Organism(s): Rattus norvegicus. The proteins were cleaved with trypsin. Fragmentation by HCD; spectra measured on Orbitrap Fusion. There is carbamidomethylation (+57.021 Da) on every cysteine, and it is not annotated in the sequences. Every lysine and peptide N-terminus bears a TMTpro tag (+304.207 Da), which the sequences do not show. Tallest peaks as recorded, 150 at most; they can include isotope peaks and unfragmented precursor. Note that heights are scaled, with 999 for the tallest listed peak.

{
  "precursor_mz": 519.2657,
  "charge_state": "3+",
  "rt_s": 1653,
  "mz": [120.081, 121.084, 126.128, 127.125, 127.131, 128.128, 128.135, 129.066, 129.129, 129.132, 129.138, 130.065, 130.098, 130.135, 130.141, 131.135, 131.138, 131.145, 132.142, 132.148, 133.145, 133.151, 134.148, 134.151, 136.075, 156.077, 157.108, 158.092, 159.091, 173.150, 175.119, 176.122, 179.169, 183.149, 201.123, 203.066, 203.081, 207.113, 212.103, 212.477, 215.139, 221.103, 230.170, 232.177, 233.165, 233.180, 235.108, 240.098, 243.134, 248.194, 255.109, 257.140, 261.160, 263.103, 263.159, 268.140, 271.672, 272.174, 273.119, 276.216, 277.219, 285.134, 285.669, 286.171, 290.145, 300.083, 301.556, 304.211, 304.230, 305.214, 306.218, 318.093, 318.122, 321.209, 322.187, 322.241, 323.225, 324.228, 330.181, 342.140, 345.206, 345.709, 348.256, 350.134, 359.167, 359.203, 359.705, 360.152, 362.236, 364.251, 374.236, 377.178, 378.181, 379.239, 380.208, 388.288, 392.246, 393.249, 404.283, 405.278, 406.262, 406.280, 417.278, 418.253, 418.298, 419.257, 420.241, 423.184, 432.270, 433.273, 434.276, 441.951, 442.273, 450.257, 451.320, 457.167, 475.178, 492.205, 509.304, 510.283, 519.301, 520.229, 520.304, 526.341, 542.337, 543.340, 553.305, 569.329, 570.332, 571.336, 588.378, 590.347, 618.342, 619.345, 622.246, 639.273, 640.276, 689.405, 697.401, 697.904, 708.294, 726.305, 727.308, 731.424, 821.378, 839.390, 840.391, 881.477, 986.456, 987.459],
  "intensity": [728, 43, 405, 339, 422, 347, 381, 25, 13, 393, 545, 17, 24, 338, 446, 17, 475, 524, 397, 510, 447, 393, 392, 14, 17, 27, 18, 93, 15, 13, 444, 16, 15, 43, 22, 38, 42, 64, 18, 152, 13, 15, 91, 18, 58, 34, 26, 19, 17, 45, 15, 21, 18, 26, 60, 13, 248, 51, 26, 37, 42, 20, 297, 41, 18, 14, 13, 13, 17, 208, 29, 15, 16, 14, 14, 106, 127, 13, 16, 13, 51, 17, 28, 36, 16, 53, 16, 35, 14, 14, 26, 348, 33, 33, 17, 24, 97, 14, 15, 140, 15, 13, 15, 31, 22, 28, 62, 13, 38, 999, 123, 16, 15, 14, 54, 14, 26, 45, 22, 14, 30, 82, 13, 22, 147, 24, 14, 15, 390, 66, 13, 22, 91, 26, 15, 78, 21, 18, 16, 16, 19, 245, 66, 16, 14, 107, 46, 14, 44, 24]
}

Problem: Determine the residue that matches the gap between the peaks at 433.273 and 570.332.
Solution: They sit 137.059 apart, and that matches histidine (H) (residue mass 137.059).

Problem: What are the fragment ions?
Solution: 175.12 y1 +R, 290.15 y2 +D, 377.18 y3 +S, 492.21 y4 +D, 639.27 y5 +F, 726.31 y6 +S, 839.39 y7 +I, 986.46 y8 +F, 433.27 b1 +Q, 570.33 b2 +H, 285.67 b2 2+, 359.20 b3 2+ +F, 157.11 y1-H2O, 158.09 y1-NH3, 273.12 y2-NH3, 359.17 y3-H2O, 360.15 y3-NH3, 475.18 y4-NH3, 622.25 y5-NH3, 708.29 y6-H2O, 821.38 y7-H2O, 553.31 b2-NH3, 450.26 b5-H2O 2+, 405.28 a1, 542.34 a2, 689.41 a3, 201.12 internal-IS, 203.07 internal-DS, 207.11 internal-SF-CO, 233.17 internal-FI-CO, 235.11 internal-SF, 257.14 internal-HF-CO, 261.16 internal-FI, 263.10 internal-FD, 285.13 internal-HF, 300.08 internal-DSD-H2O, 318.09 internal-DSD, 350.13 internal-SFD, 120.08 F immonium, 305.21 cleaved tag, 126.13 tag reporter, 127.13 tag reporter, 127.13 tag reporter, 128.13 tag reporter, 128.14 tag reporter, 129.13 tag reporter, 129.13 tag reporter, 129.14 tag reporter, 130.14 tag reporter, 130.14 tag reporter, 131.14 tag reporter, 131.14 tag reporter, 131.15 tag reporter, 132.14 tag reporter, 132.15 tag reporter, 133.15 tag reporter, 133.15 tag reporter, 134.15 tag reporter, 134.15 tag reporter, 121.08 F immonium iso1, 176.12 y1 iso1, 286.17 b2 2+ iso1, 306.22 cleaved tag iso1, 359.71 b3 2+ iso1, 378.18 y3 iso1, 406.28 a1 iso1, 434.28 b1 iso1, 543.34 a2 iso1, 571.34 b2 iso1, 640.28 y5 iso1, 727.31 y6 iso1, 840.39 y7 iso1, 987.46 y8 iso1

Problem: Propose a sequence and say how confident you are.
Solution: QHFISFDSDR (0.99)

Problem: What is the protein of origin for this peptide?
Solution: Sorcin (Sri, A0ABK0LNI2), residues 147 to 156.